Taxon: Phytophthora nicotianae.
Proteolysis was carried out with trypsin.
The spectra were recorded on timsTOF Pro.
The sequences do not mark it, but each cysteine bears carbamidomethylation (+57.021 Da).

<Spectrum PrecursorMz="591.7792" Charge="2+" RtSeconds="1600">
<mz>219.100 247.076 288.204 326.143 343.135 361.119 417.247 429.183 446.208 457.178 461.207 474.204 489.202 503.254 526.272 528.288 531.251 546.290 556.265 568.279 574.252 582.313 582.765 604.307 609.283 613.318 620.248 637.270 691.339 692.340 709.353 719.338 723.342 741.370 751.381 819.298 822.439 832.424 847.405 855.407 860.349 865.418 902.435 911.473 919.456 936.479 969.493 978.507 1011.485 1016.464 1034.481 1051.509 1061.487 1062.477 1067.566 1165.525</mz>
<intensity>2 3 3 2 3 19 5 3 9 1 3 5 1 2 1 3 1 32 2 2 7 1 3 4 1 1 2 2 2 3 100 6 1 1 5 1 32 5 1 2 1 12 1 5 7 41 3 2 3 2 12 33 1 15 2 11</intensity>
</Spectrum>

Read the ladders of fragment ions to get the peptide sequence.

For the precursor at m/z 591.7792 in charge state 2+, the neutral mass is 1181.544 Da.

y ions in order from the C-terminus, measured from water plus a proton (19.018):
y2 288.204: +269.186 = tentatively L/I + R, order unknown
y3 417.247: +129.043 = E
y4 546.290: +129.043 = E
y5 709.353: +163.063 = Y
y6 822.439: +113.086 = L/I
y7 936.479: +114.040 = N
y8 1051.509: +115.030 = D
Whole peptide (MH+) minus the last y ion: 131.04 = M

b series from the N-terminal end, starting value H+ (1.007):
b2 247.076: +246.069 = tentatively D + M, order unknown
b3 361.119: +114.043 = N
b4 474.204: +113.085 = L/I
b5 637.270: +163.066 = Y

From these steps alone: MDNLYEE[269.186 Da]. Leu and Ile weigh the same, so both are written L.

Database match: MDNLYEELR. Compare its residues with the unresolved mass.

269.186 Da is LR, whose residues add up to 269.185.
Its calculated mass is 1181.539 Da, and the precursor gives 1181.544.

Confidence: 99%
Peak assignments: b2+ 247.076, y2+ 288.204, b3+ 361.119, y3+ 417.247, a4+ 446.208, b4-NH3+ 457.178, b4+ 474.204, y4+ 546.290, b5+ 637.270, y5-H2O+ 691.339, y5+ 709.353, y6+ 822.439, y7-NH3+ 919.456, y7+ 936.479, y8-NH3+ 1034.481, y8+ 1051.509